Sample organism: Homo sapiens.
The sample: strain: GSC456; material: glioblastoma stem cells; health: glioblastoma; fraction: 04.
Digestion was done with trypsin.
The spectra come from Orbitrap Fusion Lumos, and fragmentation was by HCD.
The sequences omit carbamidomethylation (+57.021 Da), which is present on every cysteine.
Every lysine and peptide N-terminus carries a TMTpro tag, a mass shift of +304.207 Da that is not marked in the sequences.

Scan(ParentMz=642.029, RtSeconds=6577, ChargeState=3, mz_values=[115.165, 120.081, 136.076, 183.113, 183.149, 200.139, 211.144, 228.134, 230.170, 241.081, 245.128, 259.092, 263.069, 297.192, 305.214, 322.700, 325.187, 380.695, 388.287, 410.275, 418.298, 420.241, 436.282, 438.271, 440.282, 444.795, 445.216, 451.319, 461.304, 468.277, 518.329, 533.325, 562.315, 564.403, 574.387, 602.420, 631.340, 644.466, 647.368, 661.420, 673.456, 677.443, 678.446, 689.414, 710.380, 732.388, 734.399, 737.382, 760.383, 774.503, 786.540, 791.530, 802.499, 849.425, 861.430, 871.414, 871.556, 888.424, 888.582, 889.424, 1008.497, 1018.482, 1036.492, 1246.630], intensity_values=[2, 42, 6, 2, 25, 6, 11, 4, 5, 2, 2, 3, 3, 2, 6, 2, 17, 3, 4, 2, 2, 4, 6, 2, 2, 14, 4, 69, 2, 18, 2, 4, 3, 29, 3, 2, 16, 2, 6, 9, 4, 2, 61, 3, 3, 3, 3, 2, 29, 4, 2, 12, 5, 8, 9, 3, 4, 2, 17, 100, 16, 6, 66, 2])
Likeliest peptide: YYEEFPINLK
Confidence: firm
PTMs: only the fixed ones | Molecular formula: C80[13C]14H140N14[15N]4O24 | Calculated monoisotopic mass: 1923.0639 Da | Intensity explained: 88% | Bonds covered: 9 of 9 | Protein match: N-acetylgalactosamine-6-sulfatase (GALNS, P34059) | Protein's organism: Homo sapiens | Residues the ladder does not order: none
Annotated peaks: 889.42 b4, 451.32 y1, 1036.49 b5, 678.45 y3, 120.08 immonium F, 760.38 b3, 564.40 y2, 183.15 internal PI-CO, 468.28 b1, 325.19 internal PIN, 888.58 y5, 1008.50 a5, 631.34 b2, 444.80 y5++, 791.53 y4, 211.14 internal PI, 861.43 a4, 661.42 y3-NH3, 436.28 y5-NH3++, 200.14 internal IN-CO, 647.37 y8++, 1018.48 b5-H2O, 305.21 tag ion, 136.08 immonium Y, 871.56 y5-NH3, 228.13 internal IN, 774.50 y4-NH3, 259.09 internal EE, 732.39 a3, 871.41 b4-H2O, 440.28 a1, 438.27 internal PINL, 518.33 y6++, 241.08 internal EE-H2O, 1246.63 b7, 245.13 internal FP